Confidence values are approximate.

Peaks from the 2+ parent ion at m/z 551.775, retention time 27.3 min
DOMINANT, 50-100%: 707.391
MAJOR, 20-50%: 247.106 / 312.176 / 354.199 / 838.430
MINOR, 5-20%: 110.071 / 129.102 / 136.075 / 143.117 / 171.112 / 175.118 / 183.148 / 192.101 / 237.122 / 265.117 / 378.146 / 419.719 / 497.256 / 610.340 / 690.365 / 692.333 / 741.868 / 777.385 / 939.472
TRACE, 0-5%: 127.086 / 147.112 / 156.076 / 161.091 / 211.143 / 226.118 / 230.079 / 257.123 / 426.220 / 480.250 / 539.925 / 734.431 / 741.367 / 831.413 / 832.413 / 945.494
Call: YTMPLANHR - 0.99
Modified residues: none; Backbone bonds with an ion: 8 of 8; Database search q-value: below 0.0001; Species: Homo sapiens; Specificity: one end was not made by the enzyme
Fragment annotation: 707.391 -> y6, 354.199 -> y6 2+, 312.176 -> y2, 247.106 -> b2-H2O, 838.430 -> y7, 136.075 -> imm(Y), 265.117 -> b2, 237.122 -> a2, 497.256 -> y4, 419.719 -> y7 2+, 110.071 -> imm(H), 610.340 -> y5, 175.118 -> y1, 939.472 -> y8, 378.146 -> b3-H2O, 690.365 -> y6-NH3, 183.148 -> internal PL-CO, 426.220 -> y3, 211.143 -> internal PL

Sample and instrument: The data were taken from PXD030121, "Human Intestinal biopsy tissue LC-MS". The biological source of the sample is Homo sapiens. Protein digestion was performed with trypsin. Instrument: Orbitrap Exploris 480; fragmentation: HCD.